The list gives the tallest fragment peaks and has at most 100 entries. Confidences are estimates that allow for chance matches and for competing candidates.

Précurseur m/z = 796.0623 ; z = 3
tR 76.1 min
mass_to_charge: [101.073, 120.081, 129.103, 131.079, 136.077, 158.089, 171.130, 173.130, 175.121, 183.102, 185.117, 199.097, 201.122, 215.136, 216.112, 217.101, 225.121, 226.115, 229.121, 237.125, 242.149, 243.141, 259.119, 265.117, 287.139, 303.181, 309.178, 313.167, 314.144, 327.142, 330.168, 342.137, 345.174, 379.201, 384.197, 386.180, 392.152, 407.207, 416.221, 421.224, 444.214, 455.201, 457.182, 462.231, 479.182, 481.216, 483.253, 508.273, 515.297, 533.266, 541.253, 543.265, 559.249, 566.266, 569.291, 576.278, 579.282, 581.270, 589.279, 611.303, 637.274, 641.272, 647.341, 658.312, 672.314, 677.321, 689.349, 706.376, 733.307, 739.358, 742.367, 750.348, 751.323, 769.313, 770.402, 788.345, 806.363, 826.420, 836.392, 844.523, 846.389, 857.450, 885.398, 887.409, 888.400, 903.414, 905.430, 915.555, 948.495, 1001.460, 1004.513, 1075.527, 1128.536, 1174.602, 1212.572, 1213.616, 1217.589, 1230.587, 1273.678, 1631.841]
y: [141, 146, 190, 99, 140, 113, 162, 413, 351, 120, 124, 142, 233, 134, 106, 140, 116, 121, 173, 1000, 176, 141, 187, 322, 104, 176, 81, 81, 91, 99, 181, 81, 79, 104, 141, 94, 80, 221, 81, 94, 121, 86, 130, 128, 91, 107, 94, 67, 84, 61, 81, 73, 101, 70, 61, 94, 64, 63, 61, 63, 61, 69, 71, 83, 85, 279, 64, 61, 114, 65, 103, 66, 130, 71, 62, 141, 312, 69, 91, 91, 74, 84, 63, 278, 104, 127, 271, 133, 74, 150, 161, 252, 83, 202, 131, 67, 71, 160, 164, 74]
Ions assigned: [(175.121, "y1 +R"), (462.231, "y4 +TAD"), (576.278, "y5 +N"), (677.321, "y6 +T"), (806.363, "y7 +E"), (905.430, "y8 +V"), (1004.513, "y9 +V"), (1075.527, "y10 +A"), (1174.602, "y11 +V"), (1273.678, "y12 +V"), (265.117, "b2 +TY"), (1212.572, "b10"), (158.089, "y1-NH3"), (444.214, "y4-H2O"), (559.249, "y5-NH3"), (788.345, "y7-H2O"), (887.409, "y8-H2O"), (888.400, "y8-NH3"), (579.282, "y11-NH3++"), (751.323, "b6-H2O"), (237.125, "a2"), (330.168, "internal VET"), (345.174, "internal TDK"), (120.081, "immonium F"), (136.077, "immonium Y")]
Matches:
- TYIEFDTDKVVAVVETNTADR | 99%
Mods: none
Molecular formula: C104H164N26O38
Intensity explained: 40%
Bond coverage: 11 of 20
Source protein: Acetyl-CoA hydrolase (Cgl2569, Q8NMK4)
Taxon: Corynebacterium glutamicum
Order not shown by the fragments: T1-Y2, I3-K9, T18-D20

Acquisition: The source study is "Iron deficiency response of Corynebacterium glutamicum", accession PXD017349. Sample: Corynebacterium glutamicum ATCC 13032. Recorded for this sample: strain: ATCC 13032; genotype: wild type; material: cells; medium: glucose minimal medium; time: late exponential phase; treatment: regular iron; dose: 36 µM iron. Digestion: trypsin. Instrument used: TripleTOF 6600.